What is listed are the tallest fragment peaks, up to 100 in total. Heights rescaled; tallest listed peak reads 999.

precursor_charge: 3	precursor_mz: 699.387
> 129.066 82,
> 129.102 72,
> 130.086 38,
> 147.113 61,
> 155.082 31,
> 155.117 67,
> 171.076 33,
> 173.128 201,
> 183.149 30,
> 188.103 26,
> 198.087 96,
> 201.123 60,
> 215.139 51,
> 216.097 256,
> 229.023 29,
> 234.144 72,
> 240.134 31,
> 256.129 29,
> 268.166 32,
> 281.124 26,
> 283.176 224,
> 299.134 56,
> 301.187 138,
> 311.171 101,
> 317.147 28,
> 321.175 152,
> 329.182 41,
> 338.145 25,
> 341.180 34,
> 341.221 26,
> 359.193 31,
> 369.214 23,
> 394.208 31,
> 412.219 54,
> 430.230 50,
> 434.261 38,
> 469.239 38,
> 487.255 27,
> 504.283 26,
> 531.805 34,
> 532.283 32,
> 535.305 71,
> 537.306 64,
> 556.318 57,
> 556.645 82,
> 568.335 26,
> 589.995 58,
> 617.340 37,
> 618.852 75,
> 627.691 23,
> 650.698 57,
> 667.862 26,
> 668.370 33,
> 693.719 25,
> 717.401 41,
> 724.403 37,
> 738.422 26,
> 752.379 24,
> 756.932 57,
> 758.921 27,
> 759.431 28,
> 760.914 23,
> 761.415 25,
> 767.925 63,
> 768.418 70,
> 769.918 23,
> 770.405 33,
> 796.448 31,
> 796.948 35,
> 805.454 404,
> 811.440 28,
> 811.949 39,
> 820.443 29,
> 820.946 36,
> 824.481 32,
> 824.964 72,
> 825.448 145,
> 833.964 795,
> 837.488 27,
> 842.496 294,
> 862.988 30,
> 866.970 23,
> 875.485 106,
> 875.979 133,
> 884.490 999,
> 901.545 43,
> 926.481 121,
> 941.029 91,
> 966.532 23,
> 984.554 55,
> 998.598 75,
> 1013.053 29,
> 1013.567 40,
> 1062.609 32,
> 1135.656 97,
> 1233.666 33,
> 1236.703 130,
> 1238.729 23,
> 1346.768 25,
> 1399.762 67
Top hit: AGSITGPLYTHRPPITISSK, 99%
Chemical formula: C94H154N26O28
Intensity explained: 74%
Backbone bonds with an ion: 17 of 19
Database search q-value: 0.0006
From protein: Neurofilament medium polypeptide (NEFM, P07197)
Location: 416-435
Protein's organism: Homo sapiens
Precursor neutral mass: 2095.139 Da
What each peak is: 147.11 y1; 234.14 y2; 321.18 y3; 434.26 y4; 535.31 y5; 842.50 y8; 998.60 y9; 1135.66 y10; 568.34 y10(2+); 1236.70 y11; 618.85 y11(2+); 1399.76 y12; 756.93 y13(2+); 805.45 y14(2+); 833.96 y15(2+); 884.49 y16(2+); 941.03 y17(2+); 627.69 y17(3+); 984.55 y18(2+); 1013.05 y19(2+); 129.07 b2; 216.10 b3; 329.18 b4; 430.23 b5; 487.26 b6; 129.10 y1-H2O; 130.09 y1-NH3; 824.48 y8-H2O; 796.45 y14-H2O(2+); 796.95 y14-NH3(2+); 824.96 y15-H2O(2+); 825.45 y15-NH3(2+); 875.49 y16-H2O(2+); 875.98 y16-NH3(2+); 198.09 b3-H2O; 311.17 b4-H2O; 412.22 b5-H2O; 469.24 b6-H2O; 966.53 b19-H2O(2+); 188.10 a3; 301.19 a4; 693.72 precursor-NH3(3+); 155.08 int. GP; 173.13 int. SI-CO; 201.12 int. SI; 215.14 int. IT; 256.13 int. TGP; 268.17 int. GPL; 359.19 int. GSIT; 369.21 int. ITGP; 768.42 int. PLYTHR

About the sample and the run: Organism(s): Homo sapiens. The sample: material: frontal cortex; clinical group: Alzheimer's disease. Digestion: trypsin. MS/MS on Orbitrap Eclipse, fragmentation by HCD.